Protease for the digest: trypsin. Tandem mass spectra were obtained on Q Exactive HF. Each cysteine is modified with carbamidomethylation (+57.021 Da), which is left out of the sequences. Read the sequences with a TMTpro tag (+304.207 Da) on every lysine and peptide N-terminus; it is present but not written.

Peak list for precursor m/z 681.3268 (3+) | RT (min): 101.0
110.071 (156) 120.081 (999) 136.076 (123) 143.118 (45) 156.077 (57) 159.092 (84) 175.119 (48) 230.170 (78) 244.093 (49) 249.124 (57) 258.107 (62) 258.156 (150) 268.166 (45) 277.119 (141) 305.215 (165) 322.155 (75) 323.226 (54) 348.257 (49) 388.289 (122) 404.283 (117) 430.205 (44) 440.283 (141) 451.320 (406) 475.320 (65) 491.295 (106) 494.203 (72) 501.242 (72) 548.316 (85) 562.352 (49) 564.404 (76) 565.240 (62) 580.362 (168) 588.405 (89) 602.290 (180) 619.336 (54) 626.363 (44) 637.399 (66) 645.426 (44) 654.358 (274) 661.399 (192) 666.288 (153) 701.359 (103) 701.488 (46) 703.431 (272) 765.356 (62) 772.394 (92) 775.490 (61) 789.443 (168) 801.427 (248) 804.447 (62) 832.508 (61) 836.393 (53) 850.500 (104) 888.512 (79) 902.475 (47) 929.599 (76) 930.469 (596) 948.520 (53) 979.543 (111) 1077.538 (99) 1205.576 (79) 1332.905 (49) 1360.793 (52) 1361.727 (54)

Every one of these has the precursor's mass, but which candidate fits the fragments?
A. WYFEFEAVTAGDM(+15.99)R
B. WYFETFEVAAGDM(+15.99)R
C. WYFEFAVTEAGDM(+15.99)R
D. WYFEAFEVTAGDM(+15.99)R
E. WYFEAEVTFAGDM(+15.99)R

Choice A (WYFEFEAVTAGDM(+15.99)R). Compare the matched b and y ions: 12 for A, 8 for B, 9 for C, 10 for D and 8 for E.

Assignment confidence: 0.99
Peaks accounted for:
ion	m/z
imm(F)	120.081
b4	930.469
b2	654.358
b3	801.427
y6-CH4SO	602.290
intact tag	305.215
y6	666.288
y2-CH4SO	258.156
int FE	277.119
imm(Y)	136.076
b1	491.295
y7-CH4SO	701.359
b5	1077.538
y8-CH4SO	772.394
imm(W)	159.092
y2	322.155
y5-CH4SO	501.242
y4	494.203
y7	765.356
y5	565.240
int FE-CO	249.124
y8	836.393
int AGD	244.093
y1	175.119
a4	902.475
y4-CH4SO	430.205
a2	626.363